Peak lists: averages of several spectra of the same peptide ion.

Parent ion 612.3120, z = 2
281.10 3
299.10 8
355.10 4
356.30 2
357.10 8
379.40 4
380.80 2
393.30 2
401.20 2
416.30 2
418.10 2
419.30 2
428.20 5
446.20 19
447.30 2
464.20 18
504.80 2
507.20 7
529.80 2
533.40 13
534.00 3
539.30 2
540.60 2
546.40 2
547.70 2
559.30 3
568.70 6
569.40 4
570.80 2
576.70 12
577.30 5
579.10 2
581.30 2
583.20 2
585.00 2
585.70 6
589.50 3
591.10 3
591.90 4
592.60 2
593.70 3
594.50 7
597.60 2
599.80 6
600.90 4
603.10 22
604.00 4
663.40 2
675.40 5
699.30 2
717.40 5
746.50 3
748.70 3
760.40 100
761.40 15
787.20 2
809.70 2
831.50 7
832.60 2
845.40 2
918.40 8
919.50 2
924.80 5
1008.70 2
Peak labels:
507.20 → y4
760.40 → y7 +PGV
831.50 → y8 +A
918.40 → y9 +S
533.40 → y10++ +F
464.20 → b5
717.40 → b8 +PGV
845.40 → b9 +Q
446.20 → b5-H2O
603.10 → parent-H2O++
447.30 → b5-H2O iso1
761.40 → y7 iso1
832.60 → y8 iso1
919.50 → y9 iso1
Candidate sequences:
* SAFSAPGVQFGR | secure, 99%
Modified residues: none

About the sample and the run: The sample material stems from Schizosaccharomyces pombe. Method used for fragmentation: CID. Fragments were measured at unit resolution, so match them within 0.5 m/z.